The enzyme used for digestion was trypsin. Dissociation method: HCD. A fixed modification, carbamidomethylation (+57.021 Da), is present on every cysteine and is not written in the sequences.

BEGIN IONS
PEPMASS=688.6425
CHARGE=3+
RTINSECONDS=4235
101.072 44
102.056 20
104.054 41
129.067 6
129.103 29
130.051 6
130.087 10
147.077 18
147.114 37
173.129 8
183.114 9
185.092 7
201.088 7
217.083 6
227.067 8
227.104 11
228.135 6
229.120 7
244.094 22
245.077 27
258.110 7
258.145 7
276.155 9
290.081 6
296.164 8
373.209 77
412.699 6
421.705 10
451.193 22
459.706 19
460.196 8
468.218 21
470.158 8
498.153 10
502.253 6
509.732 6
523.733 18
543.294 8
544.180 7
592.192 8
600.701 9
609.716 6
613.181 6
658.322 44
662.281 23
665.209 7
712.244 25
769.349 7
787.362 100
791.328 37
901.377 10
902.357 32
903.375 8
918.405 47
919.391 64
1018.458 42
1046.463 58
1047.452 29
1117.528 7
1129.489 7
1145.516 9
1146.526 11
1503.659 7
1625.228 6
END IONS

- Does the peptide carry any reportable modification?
  No, nothing to report.

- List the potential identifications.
  1. SARVEDEMQVQECEPEK	0.99

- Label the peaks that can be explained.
  787.362 -> b7, 373.209 -> y3, 919.391 -> y7, 1046.463 -> b9, 918.405 -> b8, 101.072 -> immonium Q, 658.322 -> b6, 1018.458 -> y8, 104.054 -> immonium M, 147.114 -> y1, 791.328 -> y6, 902.357 -> y7-NH3, 129.103 -> y1-H2O, 245.077 -> ED internal, 662.281 -> y5, 451.193 -> b8-NH3(2+), 102.056 -> immonium E, 459.706 -> b8(2+), 523.733 -> b9(2+), 1146.526 -> y9, 227.104 -> EP internal, 901.377 -> b8-NH3, 130.087 -> y1-NH3, 1145.516 -> b10, 276.155 -> y2, 227.067 -> ED-H2O internal, 460.196 -> y7(2+), 543.294 -> b5, 229.120 -> VE internal, 258.145 -> y2-H2O, 258.110 -> QE internal, 769.349 -> b7-H2O, 1129.489 -> y9-NH3, 228.135 -> QV internal, 509.732 -> y8(2+), 290.081 -> EC internal, 502.253 -> y4, 217.083 -> ED-CO internal

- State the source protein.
  KN motif and ankyrin repeat domain-containing protein 1 (KANK1, Q14678), residues 1060 to 1076.